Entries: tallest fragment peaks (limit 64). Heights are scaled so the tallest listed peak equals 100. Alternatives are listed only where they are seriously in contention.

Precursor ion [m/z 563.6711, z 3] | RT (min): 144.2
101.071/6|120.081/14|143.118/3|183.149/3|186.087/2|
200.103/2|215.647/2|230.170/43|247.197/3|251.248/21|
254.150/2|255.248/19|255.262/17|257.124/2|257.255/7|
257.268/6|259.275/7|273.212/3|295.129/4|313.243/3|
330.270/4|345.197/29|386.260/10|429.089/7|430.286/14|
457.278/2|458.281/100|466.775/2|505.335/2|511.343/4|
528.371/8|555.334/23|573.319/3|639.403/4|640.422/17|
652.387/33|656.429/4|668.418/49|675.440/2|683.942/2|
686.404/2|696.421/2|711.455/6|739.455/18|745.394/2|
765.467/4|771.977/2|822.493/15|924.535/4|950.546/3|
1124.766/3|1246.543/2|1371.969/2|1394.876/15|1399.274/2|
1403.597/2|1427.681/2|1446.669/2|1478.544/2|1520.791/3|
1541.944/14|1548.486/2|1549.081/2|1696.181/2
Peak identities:
| m/z | ion |
|---|---|
| 101.071 | immonium Q |
| 120.081 | immonium F |
| 186.087 | int. QG |
| 200.103 | int. AQ |
| 230.170 | cleaved tag |
| 257.124 | int. AQG |
| 295.129 | y2 |
| 345.197 | b1 |
| 430.286 | a2 |
| 458.281 | b2 |
| 466.775 | y6-18^2+ |
| 505.335 | int. K[+229.1629]F |
| 528.371 | int. GIK[+229.1629] |
| 555.334 | b3 |
| 640.422 | a4 |
| 652.387 | y3 |
| 656.429 | int. QGIK[+229.1629] |
| 668.418 | b4 |
| 675.440 | int. GIK[+229.1629]F |
| 711.455 | a5 |
| 739.455 | b5 |
| 765.467 | y4 |
| 822.493 | y5 |
| 924.535 | b7 |
| 950.546 | y6 |
| 1394.876 | b9 |
| 1541.944 | b10 |
Peptide: [+229.1629]-DLPLAQGIK[+229.1629]FE, 0.99
Mods: a TMT 6/10/11-plex tag on the N-terminus and a TMT 6/10/11-plex tag on K9 | Formula: C73[13C]8H131N15[15N]2O21 | Calculated mass: 1687.9915 Da | Bond coverage: 10 of 10 | Observed mass: 1687.991 Da

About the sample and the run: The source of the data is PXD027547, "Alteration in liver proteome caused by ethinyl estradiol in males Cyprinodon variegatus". Sample source (organism): Cyprinodon variegatus. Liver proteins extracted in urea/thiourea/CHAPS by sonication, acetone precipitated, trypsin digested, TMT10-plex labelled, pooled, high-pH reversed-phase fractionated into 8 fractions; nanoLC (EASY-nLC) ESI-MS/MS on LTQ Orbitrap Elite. Conditions of this sample: run type: fraction series; material: liver; sex: male; TMT mix: 5 ethinyl estradiol 100 ng/L pools and 5 solvent control (DMSO) pools; time: 7 days exposure. The peptides result from digestion with trypsin. MS instrument: LTQ Orbitrap Elite.